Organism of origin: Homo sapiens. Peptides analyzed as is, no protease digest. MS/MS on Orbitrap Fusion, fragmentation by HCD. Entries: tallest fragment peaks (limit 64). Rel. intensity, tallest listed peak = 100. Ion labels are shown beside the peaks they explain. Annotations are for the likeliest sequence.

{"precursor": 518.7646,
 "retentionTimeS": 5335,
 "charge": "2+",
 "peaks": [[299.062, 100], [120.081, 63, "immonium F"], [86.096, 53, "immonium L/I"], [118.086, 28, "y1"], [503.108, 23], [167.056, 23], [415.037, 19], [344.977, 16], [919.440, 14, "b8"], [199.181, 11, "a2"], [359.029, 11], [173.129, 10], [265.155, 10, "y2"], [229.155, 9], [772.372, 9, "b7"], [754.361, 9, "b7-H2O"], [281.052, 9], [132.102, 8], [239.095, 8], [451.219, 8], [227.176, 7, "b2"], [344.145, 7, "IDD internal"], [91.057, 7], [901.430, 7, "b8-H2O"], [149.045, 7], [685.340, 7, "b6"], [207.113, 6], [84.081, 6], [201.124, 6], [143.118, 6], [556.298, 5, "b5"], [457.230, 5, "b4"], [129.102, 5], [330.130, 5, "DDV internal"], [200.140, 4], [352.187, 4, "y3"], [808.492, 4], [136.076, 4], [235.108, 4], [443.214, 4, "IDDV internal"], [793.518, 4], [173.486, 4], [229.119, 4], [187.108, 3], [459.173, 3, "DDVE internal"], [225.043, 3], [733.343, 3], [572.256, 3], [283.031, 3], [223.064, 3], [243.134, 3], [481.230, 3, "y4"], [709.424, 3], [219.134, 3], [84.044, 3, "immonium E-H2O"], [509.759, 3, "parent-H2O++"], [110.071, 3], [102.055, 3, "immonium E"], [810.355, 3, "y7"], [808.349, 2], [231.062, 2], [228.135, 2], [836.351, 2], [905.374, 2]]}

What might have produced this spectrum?
  IIDDVESFV (99%)

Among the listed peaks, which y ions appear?
y1, y2, y3, y4 and y7.

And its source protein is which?
Phosphoribosyl pyrophosphate synthase-associated protein 1 (PRPSAP1, Q14558), residues 258 to 266.